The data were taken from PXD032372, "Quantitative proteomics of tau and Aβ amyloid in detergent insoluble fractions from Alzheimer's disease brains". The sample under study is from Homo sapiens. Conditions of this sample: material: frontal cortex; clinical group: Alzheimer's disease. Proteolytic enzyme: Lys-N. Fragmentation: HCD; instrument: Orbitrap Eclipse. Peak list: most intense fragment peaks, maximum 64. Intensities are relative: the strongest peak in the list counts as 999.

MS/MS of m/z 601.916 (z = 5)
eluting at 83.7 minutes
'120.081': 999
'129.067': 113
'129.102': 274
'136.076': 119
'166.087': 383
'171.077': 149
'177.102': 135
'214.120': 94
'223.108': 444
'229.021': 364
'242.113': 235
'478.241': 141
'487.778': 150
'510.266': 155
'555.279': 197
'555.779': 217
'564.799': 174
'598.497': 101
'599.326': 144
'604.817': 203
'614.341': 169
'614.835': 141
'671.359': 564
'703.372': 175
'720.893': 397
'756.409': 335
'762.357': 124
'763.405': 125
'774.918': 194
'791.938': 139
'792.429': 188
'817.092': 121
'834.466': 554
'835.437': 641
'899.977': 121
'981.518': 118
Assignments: y15^2 = 835.437, y11^2 = 671.359, y12^2 = 720.893, y13^2 = 756.409, b10^2 M+1 = 555.779, b11^2 = 604.817, b10^2 = 555.279, y9^2 = 564.799, y10^2 = 614.341, b8^2 = 478.241, y14^2 = 791.938
Top candidate: KEKLEDPDPGVQSAAVNVIC[Carbamidomethyl]ELARRNP
Probability: 0.90
Chemical formula: C127H213N39O43S
Monoisotopic mass: 3004.5400 Da
Share of listed intensity explained: 36%
Cleavages seen: 10 of 26
Protein: AP-3 complex subunit delta-1 (AP3D1, O14617)
Location: 189-215
Residues whose order the peaks leave open: K1-D8, P9-G10, I19-P27